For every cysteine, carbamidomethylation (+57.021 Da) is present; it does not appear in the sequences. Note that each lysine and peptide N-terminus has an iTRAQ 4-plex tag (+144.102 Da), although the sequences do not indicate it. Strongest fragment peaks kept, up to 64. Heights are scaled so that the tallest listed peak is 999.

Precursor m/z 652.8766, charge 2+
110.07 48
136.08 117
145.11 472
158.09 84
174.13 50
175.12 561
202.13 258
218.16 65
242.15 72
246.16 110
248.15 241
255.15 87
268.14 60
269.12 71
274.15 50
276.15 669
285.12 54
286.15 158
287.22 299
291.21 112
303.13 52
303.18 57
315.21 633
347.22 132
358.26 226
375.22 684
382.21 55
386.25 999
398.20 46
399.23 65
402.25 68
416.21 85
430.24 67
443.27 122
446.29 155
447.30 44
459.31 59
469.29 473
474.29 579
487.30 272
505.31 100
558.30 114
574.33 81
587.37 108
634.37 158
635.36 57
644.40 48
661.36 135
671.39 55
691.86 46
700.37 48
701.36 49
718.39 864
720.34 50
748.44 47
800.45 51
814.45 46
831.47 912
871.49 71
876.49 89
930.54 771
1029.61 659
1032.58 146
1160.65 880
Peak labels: y8 831.47 | y7 718.39 | y9 930.54 | b2 375.22 | b1 276.15 | y10 1029.61 | b3 474.29 | y1 175.12 | y4-18 469.29 | intact tag 145.11 | y4 487.30 | a1 248.15 | y2-17 286.15 | a3 446.29 | y6 661.36 | a2 347.22 | b4 587.37 | y1-17 158.09 | y5 574.33 | int LQ 242.15 | b8-18 871.49 | y3-17 399.23 | y2 303.18 | int GSSA 303.13 | b7-18 800.45 | y7-17 701.36 | y7-18 700.37 | b5 644.40 | y8-17 814.45
Candidates, best first:
- MVVLGSSALQR (confidence 0.99)
Molecular formula: C53[13C]3H101N16[15N]O16S | Share of listed intensity explained: 61% | Residues the ladder does not order: A8-L9

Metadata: Sampled organism(s): Mus musculus. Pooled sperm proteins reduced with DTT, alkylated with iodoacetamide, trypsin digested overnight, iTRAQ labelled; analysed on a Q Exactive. Conditions of this sample: material: sperm; itraq mix: Cmtm4 knockout and wild type. Digestion of the proteins employed trypsin. These spectra were measured on Q Exactive.